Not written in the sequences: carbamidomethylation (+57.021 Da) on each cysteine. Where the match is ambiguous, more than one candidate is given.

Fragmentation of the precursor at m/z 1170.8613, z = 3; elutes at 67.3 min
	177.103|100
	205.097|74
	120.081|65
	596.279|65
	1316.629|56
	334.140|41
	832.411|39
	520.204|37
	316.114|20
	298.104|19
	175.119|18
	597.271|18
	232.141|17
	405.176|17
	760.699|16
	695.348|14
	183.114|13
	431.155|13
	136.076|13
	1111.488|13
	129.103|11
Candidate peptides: {"GFEADISPEDLFNM(+15.99)FFGGGFPSSNVHVYSNGR": "90%"}
PTMs: oxidation on M14
Intensity explained: 88%
Cleavages seen: 10 of 31
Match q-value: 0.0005
Organism: Homo sapiens
Order not shown by the fragments: G1-F2, I6-F20, P21-V25, Y28-N30
Fragment assignments:
* 175.119 = y1
* 232.141 = y2
* 596.279 = y5
* 695.348 = y6
* 832.411 = y7
* 1316.629 = y12
* 205.097 = b2
* 334.140 = b3
* 405.176 = b4
* 520.204 = b5
* 177.103 = a2
* 298.104 = EAD-H2O internal
* 316.114 = EAD internal
* 120.081 = Imm-F
* 136.076 = Imm-Y

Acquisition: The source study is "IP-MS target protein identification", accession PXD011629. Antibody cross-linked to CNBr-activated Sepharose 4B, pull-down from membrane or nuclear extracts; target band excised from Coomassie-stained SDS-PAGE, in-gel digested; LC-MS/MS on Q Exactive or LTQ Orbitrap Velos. The sample: material: SDS-PAGE gel band of immunoprecipitate; treatment: immunoprecipitation with monoclonal antibody; extract: antibody pull-down, in-gel digest. For digestion, trypsin was used. The peptide ions were fragmented by HCD.